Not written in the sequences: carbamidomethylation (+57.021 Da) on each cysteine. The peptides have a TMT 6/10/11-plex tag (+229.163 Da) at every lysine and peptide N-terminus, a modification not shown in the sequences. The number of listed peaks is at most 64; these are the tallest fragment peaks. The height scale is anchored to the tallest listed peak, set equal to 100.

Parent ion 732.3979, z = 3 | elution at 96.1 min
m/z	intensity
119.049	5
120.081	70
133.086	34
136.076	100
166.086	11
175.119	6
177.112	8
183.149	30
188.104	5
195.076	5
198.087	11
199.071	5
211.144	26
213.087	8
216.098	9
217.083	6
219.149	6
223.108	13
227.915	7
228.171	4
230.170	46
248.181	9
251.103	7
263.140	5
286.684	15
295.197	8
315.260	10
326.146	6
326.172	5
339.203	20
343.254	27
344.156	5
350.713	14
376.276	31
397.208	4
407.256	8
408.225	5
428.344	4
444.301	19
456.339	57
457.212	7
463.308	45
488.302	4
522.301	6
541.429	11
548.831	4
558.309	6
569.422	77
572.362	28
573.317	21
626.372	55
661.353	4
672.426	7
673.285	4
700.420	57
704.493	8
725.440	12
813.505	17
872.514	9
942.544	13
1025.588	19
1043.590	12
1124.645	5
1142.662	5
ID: TIQQLETVLGEPLQSYF
Conf.: very strong
Alternatives: none found
Elemental formula: C98[13C]4H160N21[15N]O31
Precursor mass error: -0.3 ppm
Matched intensity: 39%
Bonds covered: 8 of 16
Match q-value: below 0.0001
Order taken from the database: T1-I2, L9-Y16
Peak annotations:
119.049	5	n/a
120.081	70	imm. F
133.086	34	n/a
136.076	100	imm. Y
166.086	11	y(1)
175.119	6	n/a
177.112	8	n/a
183.149	30	n/a
188.104	5	n/a
195.076	5	n/a
198.087	11	n/a
199.071	5	n/a
211.144	26	n/a
213.087	8	n/a
216.098	9	n/a
217.083	6	n/a
219.149	6	n/a
223.108	13	n/a
227.915	7	n/a
228.171	4	n/a
230.170	46	intact tag
248.181	9	n/a
251.103	7	n/a
263.140	5	n/a
286.684	15	n/a
295.197	8	n/a
315.260	10	n/a
326.146	6	n/a
326.172	5	n/a
339.203	20	internal PLQ
343.254	27	n/a
344.156	5	n/a
350.713	14	n/a
376.276	31	n/a
397.208	4	internal LGEP
407.256	8	n/a
408.225	5	n/a
428.344	4	n/a
444.301	19	b(2)
456.339	57	n/a
457.212	7	n/a
463.308	45	n/a
488.302	4	n/a
522.301	6	n/a
541.429	11	n/a
548.831	4	n/a
558.309	6	n/a
569.422	77	n/a
572.362	28	b(3)
573.317	21	n/a
626.372	55	n/a
661.353	4	n/a
672.426	7	a(4)
673.285	4	n/a
700.420	57	b(4)
704.493	8	n/a
725.440	12	n/a
813.505	17	b(5)
872.514	9	n/a
942.544	13	b(6)
1025.588	19	b(7)-18
1043.590	12	b(7)
1124.645	5	b(8)-18
1142.662	5	b(8)

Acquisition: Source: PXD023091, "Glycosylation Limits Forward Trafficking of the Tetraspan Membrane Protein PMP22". Sampled organism(s): Homo sapiens. Proteins were proteolysed with trypsin. Peptides were fragmented with HCD.